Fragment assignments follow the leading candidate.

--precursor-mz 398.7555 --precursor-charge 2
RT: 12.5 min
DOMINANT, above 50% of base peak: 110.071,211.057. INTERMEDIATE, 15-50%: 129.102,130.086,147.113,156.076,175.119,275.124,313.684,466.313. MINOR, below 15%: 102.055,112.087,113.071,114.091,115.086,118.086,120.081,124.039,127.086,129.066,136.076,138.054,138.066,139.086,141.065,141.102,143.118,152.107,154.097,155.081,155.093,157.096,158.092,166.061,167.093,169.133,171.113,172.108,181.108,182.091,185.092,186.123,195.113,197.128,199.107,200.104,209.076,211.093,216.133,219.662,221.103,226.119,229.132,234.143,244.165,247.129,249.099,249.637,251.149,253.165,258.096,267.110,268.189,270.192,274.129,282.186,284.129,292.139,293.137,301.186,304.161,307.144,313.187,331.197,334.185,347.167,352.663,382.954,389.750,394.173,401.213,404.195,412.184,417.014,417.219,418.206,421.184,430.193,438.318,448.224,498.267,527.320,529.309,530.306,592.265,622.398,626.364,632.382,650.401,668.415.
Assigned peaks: 466.31 b4, 129.10 y1-H2O, 147.11 y1, 130.09 y1-NH3, 438.32 a4, 253.17 b2-NH3, 331.20 y3, 650.40 b6, 622.40 a6, 270.19 b2, 234.14 y2, 112.09 imm. R-NH3, 313.19 y3-H2O, 632.38 b6-H2O, 282.19 b5++, 389.75 parent-H2O++, 216.13 y2-H2O, 527.32 y5
Candidate peptides:
* LRPVPSK - 90%
Mods: none
Theoretical neutral mass: 795.4967 Da
Error: -0.3 ppm
Cleavages seen: 4 of 6
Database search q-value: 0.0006
Neutral mass: 795.496 Da

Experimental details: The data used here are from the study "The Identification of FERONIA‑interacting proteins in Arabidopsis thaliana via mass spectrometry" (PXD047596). The sample is from Arabidopsis thaliana. Enzyme used for proteolysis: trypsin. Acquisition details: instrument Q Exactive HF-X, fragmentation HCD.